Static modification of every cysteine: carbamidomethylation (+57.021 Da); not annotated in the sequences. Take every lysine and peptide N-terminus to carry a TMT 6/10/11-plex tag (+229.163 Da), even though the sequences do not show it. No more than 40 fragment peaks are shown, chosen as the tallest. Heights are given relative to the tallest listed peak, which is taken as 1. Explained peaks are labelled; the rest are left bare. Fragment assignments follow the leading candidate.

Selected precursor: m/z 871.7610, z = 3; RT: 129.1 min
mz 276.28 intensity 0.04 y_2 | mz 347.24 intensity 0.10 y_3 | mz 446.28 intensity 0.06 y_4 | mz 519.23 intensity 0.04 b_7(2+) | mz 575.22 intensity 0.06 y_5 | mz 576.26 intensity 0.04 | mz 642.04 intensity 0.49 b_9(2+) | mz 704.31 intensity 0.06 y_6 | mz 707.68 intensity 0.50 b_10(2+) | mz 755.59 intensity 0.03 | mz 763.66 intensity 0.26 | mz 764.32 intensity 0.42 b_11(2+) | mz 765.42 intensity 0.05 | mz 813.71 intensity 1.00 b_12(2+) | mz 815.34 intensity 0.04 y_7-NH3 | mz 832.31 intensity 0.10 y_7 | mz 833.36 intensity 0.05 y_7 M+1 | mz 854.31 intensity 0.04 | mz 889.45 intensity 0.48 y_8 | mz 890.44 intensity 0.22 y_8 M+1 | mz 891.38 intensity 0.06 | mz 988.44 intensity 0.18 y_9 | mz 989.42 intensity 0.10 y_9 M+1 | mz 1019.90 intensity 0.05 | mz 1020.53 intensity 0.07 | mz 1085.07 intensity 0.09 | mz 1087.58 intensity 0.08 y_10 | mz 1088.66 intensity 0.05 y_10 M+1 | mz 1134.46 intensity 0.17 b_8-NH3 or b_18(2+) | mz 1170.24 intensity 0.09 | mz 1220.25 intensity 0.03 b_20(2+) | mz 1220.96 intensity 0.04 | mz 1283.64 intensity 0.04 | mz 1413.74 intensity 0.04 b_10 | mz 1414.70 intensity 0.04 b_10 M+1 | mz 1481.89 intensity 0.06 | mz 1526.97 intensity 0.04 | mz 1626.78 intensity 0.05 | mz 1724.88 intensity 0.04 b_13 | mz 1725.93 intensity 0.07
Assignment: EAQMANYNMMLVVGQEEVATR
Assignment confidence: almost certain
Not ruled out: none in contention
Modified residues: only the fixed ones; Formula: C107[13C]4H182N29[15N]O36S3; Matched intensity: 80%; Source protein: threonine--tRNA ligase (PAPYR_30, A0ABQ8UUP6); Species: Paratrimastix pyriformis; Residues whose order the peaks leave open: E1-Y7, N8-M9

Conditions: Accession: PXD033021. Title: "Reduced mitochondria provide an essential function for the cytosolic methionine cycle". The sample was sourced from Paratrimastix pyriformis. Sample conditions: material: cells; tmt channels: differential centrifugation subcellular fractions (LOPIT). Proteolytic enzyme: trypsin. Precursors were fragmented using CID; instrument: Orbitrap Fusion. Fragment tolerance: 0.5 m/z.